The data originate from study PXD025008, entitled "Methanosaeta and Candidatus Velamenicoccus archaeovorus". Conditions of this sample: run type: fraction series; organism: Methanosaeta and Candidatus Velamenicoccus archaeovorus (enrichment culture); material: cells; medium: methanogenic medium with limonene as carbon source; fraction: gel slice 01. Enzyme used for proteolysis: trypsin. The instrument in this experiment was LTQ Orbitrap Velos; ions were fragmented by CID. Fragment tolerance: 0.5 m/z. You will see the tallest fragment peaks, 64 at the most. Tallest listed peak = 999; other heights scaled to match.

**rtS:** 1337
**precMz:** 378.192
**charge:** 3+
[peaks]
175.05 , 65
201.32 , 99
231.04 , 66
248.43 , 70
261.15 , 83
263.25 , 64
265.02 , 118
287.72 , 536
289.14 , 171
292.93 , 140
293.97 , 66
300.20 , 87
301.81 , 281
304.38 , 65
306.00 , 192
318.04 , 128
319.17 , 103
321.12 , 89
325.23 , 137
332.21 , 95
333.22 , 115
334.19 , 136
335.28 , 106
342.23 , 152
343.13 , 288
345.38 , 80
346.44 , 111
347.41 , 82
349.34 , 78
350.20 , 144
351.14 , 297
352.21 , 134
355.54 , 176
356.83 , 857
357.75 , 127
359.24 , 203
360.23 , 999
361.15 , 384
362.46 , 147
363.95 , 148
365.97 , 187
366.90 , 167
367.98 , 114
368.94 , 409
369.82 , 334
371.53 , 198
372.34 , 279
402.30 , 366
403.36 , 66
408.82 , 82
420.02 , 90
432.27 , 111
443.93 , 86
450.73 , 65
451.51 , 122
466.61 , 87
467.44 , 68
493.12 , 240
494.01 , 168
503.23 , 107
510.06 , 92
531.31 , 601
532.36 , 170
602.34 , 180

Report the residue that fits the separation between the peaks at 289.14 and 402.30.
Gap 113.16: leucine or isoleucine (L/I), residue mass 113.08.

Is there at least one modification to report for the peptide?
Yes, it is modified: oxidation on M2.

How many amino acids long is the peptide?
9 residues in total.

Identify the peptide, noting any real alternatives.
FM(ox)HVAELNR, almost certain

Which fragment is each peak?
175.05 y1; 289.14 y2; 402.30 y3; 420.02 y7^2; 432.27 b3; 301.81 y5^2 or b5^2; 531.31 y4 or b4; 602.34 y5 or b5; 403.36 y3+i